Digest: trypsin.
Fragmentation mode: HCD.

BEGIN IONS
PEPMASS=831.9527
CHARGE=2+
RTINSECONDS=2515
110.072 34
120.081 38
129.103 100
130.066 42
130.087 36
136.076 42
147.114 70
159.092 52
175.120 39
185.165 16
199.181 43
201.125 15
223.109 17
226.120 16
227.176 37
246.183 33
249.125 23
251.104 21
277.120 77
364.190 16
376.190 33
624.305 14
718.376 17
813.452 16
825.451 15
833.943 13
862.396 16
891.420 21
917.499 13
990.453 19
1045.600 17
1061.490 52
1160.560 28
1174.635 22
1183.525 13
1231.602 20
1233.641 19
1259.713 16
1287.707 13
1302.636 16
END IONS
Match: FEVIEKDENLSIVK (prob. 0.99)
Elemental formula: C75H123N17O25
Precursor error: +1.9 ppm
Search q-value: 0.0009
Residues whose order the peaks leave open: F1-E2, D7-I12
Labelled peaks:
120.081,immonium F
129.103,y1-H2O
130.087,y1-NH3
147.114,y1
246.183,y2
249.125,a2
277.120,b2
376.190,b3
917.499,y8
1045.600,y9
1174.635,y10